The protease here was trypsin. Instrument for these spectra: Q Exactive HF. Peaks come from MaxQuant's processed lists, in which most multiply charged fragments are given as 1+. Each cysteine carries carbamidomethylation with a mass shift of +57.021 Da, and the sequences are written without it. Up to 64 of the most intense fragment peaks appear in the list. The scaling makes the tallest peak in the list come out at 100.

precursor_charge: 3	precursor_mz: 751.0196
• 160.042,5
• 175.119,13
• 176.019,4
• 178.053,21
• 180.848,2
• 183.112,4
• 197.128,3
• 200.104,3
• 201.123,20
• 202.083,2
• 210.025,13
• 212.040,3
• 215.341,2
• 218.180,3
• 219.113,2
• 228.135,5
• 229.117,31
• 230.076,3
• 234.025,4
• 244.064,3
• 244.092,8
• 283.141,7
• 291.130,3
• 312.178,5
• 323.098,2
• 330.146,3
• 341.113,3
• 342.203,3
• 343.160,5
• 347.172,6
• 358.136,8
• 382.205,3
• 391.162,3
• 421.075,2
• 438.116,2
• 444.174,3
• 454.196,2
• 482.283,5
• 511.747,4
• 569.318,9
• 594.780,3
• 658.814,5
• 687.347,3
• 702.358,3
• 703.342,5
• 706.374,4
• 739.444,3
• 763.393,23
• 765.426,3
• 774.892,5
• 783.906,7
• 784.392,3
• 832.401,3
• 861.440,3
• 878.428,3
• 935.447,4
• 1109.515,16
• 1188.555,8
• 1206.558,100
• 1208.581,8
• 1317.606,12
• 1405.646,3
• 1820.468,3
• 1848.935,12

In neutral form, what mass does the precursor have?
Neutral mass: 2250.037 Da; formula: (m/z − 1.00728) × 3.

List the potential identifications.
VELNDQFAQPSSGDGHSGLHR, probability 0.99

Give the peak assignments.
y1	175.119
y2	312.178
y4	482.283
y5	569.318
y6	706.374
y7	763.393
y7 2+	382.205
y8	878.428
y9	935.447
y10 2+	511.747
y11	1109.515
y12	1206.558
y14	1405.646
y14 2+	703.342
b2	229.117
b3	342.203
y12-H2O	1188.555
y12-H2O 2+	594.780
y13-NH3	1317.606
y13-H2O 2+	658.814
a2	201.123
internal-AQ	200.104
internal-ND-CO	202.083
internal-FA	219.113
internal-LN	228.135
internal-ND	230.076
internal-DQ	244.092
internal-LND	343.160
internal-QFA	347.172
internal-NDQ	358.136
internal-DQF	391.162
internal-PSSGD	444.174

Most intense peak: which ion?
Peak at m/z 1206.558, assigned y12: the last 12 residues (PSSGDGHSGLHR), charge 1+.

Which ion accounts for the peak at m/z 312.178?
m/z 312.178 is labelled y2, which refers to the last 2 residues (HR), charge 1+.